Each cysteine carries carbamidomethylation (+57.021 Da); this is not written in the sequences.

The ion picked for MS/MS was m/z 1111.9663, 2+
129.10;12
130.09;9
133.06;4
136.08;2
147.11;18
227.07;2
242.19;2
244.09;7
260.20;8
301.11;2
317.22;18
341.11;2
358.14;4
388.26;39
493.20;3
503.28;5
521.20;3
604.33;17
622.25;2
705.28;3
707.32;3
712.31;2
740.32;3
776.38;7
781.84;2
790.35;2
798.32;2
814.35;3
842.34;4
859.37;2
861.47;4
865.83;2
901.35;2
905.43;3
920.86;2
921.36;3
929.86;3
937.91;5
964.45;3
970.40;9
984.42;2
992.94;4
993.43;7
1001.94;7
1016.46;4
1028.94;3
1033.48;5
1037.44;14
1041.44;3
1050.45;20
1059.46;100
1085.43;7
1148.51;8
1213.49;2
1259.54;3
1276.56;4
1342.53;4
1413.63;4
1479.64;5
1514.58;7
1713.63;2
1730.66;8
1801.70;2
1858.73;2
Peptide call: no peptide assigned

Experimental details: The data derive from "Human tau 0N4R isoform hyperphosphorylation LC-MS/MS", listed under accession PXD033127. Sample: Homo sapiens. Experimental condition: material: recombinant tau 0N4R protein; genotype: wild type tau; treatment: PKA then GSK-3beta phosphorylation. The enzyme used for digestion was trypsin. Run on Q Exactive.